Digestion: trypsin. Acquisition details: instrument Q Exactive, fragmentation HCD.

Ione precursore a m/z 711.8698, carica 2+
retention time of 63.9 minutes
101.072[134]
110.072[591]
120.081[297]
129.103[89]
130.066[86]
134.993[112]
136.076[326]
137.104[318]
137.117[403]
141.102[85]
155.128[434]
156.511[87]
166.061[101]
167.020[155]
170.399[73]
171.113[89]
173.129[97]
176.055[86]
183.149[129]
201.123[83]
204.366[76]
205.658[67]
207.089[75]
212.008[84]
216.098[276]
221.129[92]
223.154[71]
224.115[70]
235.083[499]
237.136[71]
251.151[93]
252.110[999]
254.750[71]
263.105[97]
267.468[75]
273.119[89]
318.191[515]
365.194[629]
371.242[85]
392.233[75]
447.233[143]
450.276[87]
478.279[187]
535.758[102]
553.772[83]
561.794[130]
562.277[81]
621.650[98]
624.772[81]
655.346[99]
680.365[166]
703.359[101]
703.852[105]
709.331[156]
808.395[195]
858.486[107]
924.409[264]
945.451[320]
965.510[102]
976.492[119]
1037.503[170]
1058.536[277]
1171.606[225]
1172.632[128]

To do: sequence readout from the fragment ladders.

From precursor m/z 711.8698 and charge 2+, the neutral mass comes to 1421.725 Da.

y ladder as read from the C-terminus, with water plus a proton (19.018) as the base:
y1 155.128: +136.110 = K(+8.01)
y2 318.191: +163.063 = Y
y3 447.233: +129.042 = E
y5 709.331: +262.098 = a gap (could be D + F, or M + M, in either order)
y6 808.395: +99.064 = V
y7 945.451: +137.056 = H
y8 1058.536: +113.085 = L/I
y9 1171.606: +113.070 = L/I
Interval from the last y ion to the full peptide (MH+): 251.13 = a gap (residues unknown)

b series, read from the N-terminus, beginning at a proton (1.007):
b2 252.110: +251.103 = a gap (could be H + N, in either order)
b3 365.194: +113.084 = L/I
b4 478.279: +113.085 = L/I
b(n) 976.492: +498.213 = a gap (residues unknown)
(MH+ - H2O) less the final b ion: 428.23 = a gap (residues unknown)

Result: {251.103}LLHV{262.098}EYK[Label:13C(6)15N(2)], incomplete where a mass is shown. Each L may be isoleucine.

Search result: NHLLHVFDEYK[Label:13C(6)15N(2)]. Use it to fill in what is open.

251.103: NH, 251.102 by calculation
262.098: FD, 262.095 by calculation
Peptide mass: 1421.718 Da (calculated).

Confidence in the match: almost certain, 99%
Ions assigned: 110.072: immonium H, 120.081: immonium F, 136.076: immonium Y, 137.117: y1-H2O, 155.128: y1, 223.154: internal HL-CO, 224.115: a2, 235.083: b2-NH3, 237.136: internal HV, 251.151: internal HL, 252.110: b2, 263.105: internal FD, 318.191: y2, 365.194: b3, 447.233: y3, 478.279: b4, 703.359: parent-NH3++, 709.331: y5, 808.395: y6, 945.451: y7, 976.492: b8, 1058.536: y8, 1171.606: y9